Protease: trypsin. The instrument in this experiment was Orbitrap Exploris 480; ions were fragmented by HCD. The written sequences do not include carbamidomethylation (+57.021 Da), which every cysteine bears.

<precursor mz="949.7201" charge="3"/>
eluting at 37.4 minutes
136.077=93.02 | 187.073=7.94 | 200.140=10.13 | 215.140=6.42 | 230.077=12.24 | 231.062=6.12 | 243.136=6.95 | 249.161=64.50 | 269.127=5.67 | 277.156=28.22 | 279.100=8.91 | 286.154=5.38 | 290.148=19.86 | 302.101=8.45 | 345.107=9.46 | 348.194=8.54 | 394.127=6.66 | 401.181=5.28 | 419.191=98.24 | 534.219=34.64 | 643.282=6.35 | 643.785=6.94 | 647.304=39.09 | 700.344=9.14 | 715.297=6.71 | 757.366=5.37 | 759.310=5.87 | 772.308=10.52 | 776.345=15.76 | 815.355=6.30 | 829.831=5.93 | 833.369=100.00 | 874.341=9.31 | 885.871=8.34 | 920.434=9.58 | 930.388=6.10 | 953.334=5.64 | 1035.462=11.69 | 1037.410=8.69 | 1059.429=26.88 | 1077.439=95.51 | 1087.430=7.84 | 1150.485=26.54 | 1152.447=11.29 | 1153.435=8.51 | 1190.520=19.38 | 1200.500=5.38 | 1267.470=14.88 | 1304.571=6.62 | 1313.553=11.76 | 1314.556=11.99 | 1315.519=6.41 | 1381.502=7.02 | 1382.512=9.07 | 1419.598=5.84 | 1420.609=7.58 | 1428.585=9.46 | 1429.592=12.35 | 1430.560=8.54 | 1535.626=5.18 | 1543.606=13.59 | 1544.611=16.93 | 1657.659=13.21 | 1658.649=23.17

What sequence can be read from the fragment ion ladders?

Given a precursor m/z of 949.7201 and a charge of 3+, the neutral mass equals 2846.138 Da.

Reading the y ions from the C-terminus, with water plus a proton (19.018) as the start:
y2 290.148: +271.130 = a gap that fits D + R (order open)
y3 419.191: +129.043 = E
y4 534.219: +115.028 = D
y5 647.304: +113.085 = L/I
y6 776.345: +129.041 = E
y7 833.369: +57.024 = G
y9 1077.439: +244.070 = a gap that fits D + E, or M(+15.99) + P (order open)
y10 1190.520: +113.081 = L/I
y11 1304.571: +114.051 = N
y12 1419.598: +115.027 = D
Remainder from the last y ion to MH+: 1427.55 = residues left unassigned

With a proton (1.007) as the starting point, the b ladder from the N-terminus reads:
b2 277.156: +276.149 = a gap that fits L/I + Y (order open)
b3 348.194: +71.038 = A
b 700.344: +352.150 = residues left unassigned
b 757.366: +57.022 = G
b 920.434: +163.068 = Y
b 1035.462: +115.028 = D
b 1150.485: +115.023 = D
b 1313.553: +163.068 = Y
b 1428.585: +115.032 = D
b 1543.606: +115.021 = D
b 1657.659: +114.053 = N

Putting the steps together: <gap 276.149>A<gap 352.150>GYDDYDDNL<gap 244.070>GELDE<gap 271.130>. This is not a full sequence. Mass does not tell L from I, so L stands for either.

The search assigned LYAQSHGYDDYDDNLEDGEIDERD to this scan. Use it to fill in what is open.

LY accounts for the 276.149 gap (calc. 276.147).
QSH accounts for the 352.150 gap (calc. 352.150).
ED accounts for the 244.070 gap (calc. 244.070).
RD accounts for the 271.130 gap (calc. 271.128).
Total: 2846.143 Da calculated, 2846.138 Da from the precursor.

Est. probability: 99%
Peak identities: 290.148 (y2) | 419.191 (y3) | 534.219 (y4) | 647.304 (y5) | 776.345 (y6) | 833.369 (y7) | 1077.439 (y9) | 1190.520 (y10) | 1304.571 (y11) | 1419.598 (y12) | 277.156 (b2) | 348.194 (b3) | 700.344 (b6) | 757.366 (b7) | 920.434 (b8) | 1035.462 (b9) | 1150.485 (b10) | 1313.553 (b11) | 1428.585 (b12) | 1543.606 (b13) | 772.308 (b13++) | 1657.659 (b14) | 885.871 (b15++) | 401.181 (y3-H2O) | 815.355 (y7-H2O) | 930.388 (y8-H2O) | 1059.429 (y9-H2O) | 643.785 (y11-H2O++) | 249.161 (a2) | 187.073 (int. GE) | 215.140 (int. LE-CO) | 230.077 (int. DN) | 231.062 (int. DD) | 243.136 (int. LE) | 279.100 (int. YD) | 286.154 (int. ER) | 302.101 (int. EDG) | 345.107 (int. DDN) | 394.127 (int. YDD) | 136.077 (immonium Y) | 1314.556 (b11 isotope) | 1420.609 (y12 isotope) | 1429.592 (b12 isotope) | 1544.611 (b13 isotope) | 1658.649 (b14 isotope)